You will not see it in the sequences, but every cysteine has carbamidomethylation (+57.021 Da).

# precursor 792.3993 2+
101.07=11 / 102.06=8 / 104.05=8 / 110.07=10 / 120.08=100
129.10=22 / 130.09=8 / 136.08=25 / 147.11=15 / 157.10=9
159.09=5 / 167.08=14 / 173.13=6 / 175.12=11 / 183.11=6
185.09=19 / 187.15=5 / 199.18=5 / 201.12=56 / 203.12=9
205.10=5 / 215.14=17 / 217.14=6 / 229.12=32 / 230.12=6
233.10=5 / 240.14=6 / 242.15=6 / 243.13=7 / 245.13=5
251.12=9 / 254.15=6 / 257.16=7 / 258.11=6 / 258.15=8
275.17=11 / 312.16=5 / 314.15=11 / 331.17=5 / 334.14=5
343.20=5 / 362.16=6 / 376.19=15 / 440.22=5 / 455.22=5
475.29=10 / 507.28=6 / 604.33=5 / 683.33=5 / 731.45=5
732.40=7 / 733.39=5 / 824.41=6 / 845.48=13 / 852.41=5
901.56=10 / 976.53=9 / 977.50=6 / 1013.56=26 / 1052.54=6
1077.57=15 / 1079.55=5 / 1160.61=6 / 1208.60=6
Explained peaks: 147.11 [y1], 275.17 [y2], 475.29 [y4], 604.33 [y5], 732.40 [y6], 845.48 [y7], 976.53 [y8], 1077.57 [y9], 1208.60 [y10], 229.12 [b2], 376.19 [b3], 852.41 [b7], 129.10 [y1-H2O], 130.09 [y1-NH3], 257.16 [y2-H2O], 258.15 [y2-NH3], 201.12 [a2], 824.41 [a7], 205.10 [int(MT-CO)], 217.14 [int(ML-CO)], 233.10 [int(MT)], 242.15 [int(LQ)], 245.13 [int(ML)], 258.11 [int(QE)], 101.07 [imm(Q)], 102.06 [imm(E)], 104.05 [imm(M)], 120.08 [imm(F)]
Putative peptide: DIFMTMLQESIQK (99%)
Formula: C69H114N16O22S2
Calculated monoisotopic mass: 1582.7735 Da
Bond coverage: 10 of 12
Source protein: Mannosyl-oligosaccharide glucosidase (CWH41, A0A1D8PMH9)
Position in protein: 261-273
Taxon: Candida albicans
Neutral mass: 1582.784 Da

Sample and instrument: The sample analysed here came from Candida albicans. Conditions of this sample: material: isolated mitochondria; extract: FASP trypsin digest. The protease here was trypsin. Fragment spectra were generated by HCD and measured on LTQ Orbitrap Elite.